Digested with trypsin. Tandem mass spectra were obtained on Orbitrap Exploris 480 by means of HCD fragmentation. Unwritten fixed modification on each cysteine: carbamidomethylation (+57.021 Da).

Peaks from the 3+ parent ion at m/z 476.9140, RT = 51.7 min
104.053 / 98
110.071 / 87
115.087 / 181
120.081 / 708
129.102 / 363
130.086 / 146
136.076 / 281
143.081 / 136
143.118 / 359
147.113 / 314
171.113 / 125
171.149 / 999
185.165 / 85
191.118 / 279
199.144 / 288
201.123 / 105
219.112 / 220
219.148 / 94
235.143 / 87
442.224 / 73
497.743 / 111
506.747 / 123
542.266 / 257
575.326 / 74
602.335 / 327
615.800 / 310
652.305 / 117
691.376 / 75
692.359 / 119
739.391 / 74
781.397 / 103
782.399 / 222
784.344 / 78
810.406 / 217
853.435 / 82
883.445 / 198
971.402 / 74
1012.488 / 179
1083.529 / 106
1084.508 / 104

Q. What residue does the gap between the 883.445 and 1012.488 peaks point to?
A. The gap amounts to 129.043; the matching residue is glutamate (E) at residue mass 129.043.

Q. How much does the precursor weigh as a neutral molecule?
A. 1427.720 Da, obtained as 3 × (m/z − 1.00728).

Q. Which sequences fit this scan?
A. VVFAEGSHPNMLK
Confidence in the match: 0.99

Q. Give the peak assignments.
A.
Imm-M	104.053
Imm-H	110.071
Imm-F	120.081
y1-H2O	129.102
y1-NH3	130.086
y1	147.113
a2	171.149
int FA-CO	191.118
b2	199.144
int FA	219.112
y8++	442.224
y9-H2O++	497.743
y9++	506.747
y10++	542.266
y5	602.335
y11++	615.800
y6	739.391
y8	883.445
y9	1012.488
y10	1083.529